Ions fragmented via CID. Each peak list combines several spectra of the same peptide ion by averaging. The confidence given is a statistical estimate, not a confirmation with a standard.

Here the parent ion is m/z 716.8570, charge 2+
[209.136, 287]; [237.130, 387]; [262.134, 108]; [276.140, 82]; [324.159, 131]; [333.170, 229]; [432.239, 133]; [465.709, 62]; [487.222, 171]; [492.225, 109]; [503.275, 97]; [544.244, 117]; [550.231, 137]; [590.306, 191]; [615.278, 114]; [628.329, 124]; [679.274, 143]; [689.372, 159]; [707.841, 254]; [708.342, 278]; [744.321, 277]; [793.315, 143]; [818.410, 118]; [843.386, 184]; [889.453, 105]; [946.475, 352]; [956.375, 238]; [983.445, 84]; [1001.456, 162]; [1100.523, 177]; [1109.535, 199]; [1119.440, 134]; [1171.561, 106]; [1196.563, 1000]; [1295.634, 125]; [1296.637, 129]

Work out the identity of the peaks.
a2: 209.136
b2: 237.130
y2: 262.134
b3: 324.159
y3: 333.170
y4: 432.239
b9 2+: 465.709
b4: 487.222
b10-H2O 2+: 492.225
y5: 503.275
b5: 544.244
y6: 590.306
b6: 615.278
y7: 689.372
p-H2O 2+: 707.841
p-NH3 2+: 708.342
b7: 744.321
y8: 818.410
b8: 843.386
y9: 889.453
y10: 946.475
b10-H2O: 983.445
b10: 1001.456
b11: 1100.523
y11: 1109.535
b12: 1171.561
y12: 1196.563
y13: 1295.634
y13 isotope: 1296.637

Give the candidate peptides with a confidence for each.
HVSYGAEVSAVADK
Estimated confidence: 99%

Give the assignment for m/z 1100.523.
The peak at m/z 1100.523 belongs to b11, i.e. the first 11 residues (HVSYGAEVSAV), charge 1+.

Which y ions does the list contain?
y2, y3, y4, y5, y6, y7, y8, y9, y10, y11, y12 and y13.